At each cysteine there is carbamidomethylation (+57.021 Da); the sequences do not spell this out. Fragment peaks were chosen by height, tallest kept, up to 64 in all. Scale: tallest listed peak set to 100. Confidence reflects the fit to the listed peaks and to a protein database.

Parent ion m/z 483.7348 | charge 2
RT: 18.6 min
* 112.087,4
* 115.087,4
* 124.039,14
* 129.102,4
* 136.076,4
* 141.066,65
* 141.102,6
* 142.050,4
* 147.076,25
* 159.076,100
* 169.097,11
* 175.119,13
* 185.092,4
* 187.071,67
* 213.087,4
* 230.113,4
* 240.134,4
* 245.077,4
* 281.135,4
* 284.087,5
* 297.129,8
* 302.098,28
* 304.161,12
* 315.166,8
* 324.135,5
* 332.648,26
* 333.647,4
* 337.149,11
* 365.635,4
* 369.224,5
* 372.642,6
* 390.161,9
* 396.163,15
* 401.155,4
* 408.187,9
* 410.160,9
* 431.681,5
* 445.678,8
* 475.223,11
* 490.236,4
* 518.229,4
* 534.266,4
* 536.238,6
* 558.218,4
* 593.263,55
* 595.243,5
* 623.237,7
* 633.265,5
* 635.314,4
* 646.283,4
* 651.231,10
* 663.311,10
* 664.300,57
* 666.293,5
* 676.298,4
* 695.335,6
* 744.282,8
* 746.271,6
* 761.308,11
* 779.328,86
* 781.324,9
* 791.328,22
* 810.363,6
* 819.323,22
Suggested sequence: RDYVEER
Certainty: 80%
Assignments:
* 112.087,4 (imm(R-NH3))
* 115.087,4 (?)
* 124.039,14 (?)
* 129.102,4 (?)
* 136.076,4 (imm(Y))
* 141.066,65 (?)
* 141.102,6 (?)
* 142.050,4 (?)
* 147.076,25 (?)
* 159.076,100 (?)
* 169.097,11 (?)
* 175.119,13 (y1)
* 185.092,4 (?)
* 187.071,67 (?)
* 213.087,4 (?)
* 230.113,4 (?)
* 240.134,4 (?)
* 245.077,4 (?)
* 281.135,4 (?)
* 284.087,5 (?)
* 297.129,8 (?)
* 302.098,28 (?)
* 304.161,12 (y2)
* 315.166,8 (?)
* 324.135,5 (?)
* 332.648,26 (?)
* 333.647,4 (?)
* 337.149,11 (?)
* 365.635,4 (?)
* 369.224,5 (?)
* 372.642,6 (?)
* 390.161,9 (?)
* 396.163,15 (?)
* 401.155,4 (?)
* 408.187,9 (?)
* 410.160,9 (?)
* 431.681,5 (?)
* 445.678,8 (?)
* 475.223,11 (precursor-NH3^2+)
* 490.236,4 (?)
* 518.229,4 (?)
* 534.266,4 (b4)
* 536.238,6 (?)
* 558.218,4 (?)
* 593.263,55 (?)
* 595.243,5 (?)
* 623.237,7 (?)
* 633.265,5 (?)
* 635.314,4 (a5)
* 646.283,4 (b5-NH3)
* 651.231,10 (?)
* 663.311,10 (b5)
* 664.300,57 (?)
* 666.293,5 (?)
* 676.298,4 (?)
* 695.335,6 (y5)
* 744.282,8 (?)
* 746.271,6 (?)
* 761.308,11 (?)
* 779.328,86 (?)
* 781.324,9 (?)
* 791.328,22 (?)
* 810.363,6 (y6)
* 819.323,22 (?)

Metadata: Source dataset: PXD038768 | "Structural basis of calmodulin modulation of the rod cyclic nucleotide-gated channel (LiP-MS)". Source species: Bos taurus. Limited proteolysis coupled to mass spectrometry (LiP-MS) was used to map structural changes in the rod cyclic nucleotide-gated channel when it binds calmodulin, directly in native bovine rod outer segment membranes. Membrane suspensions were incubated with increasing amounts of calmodulin (0-3 ug) and briefly digested with proteinase K (LiP), or mock-treated with water as trypsin-only controls, in quadruplicates. The sample: material: rod outer segment membranes. Protein cleavage by trypsin. Fragmentation: HCD; instrument: Orbitrap Exploris 480.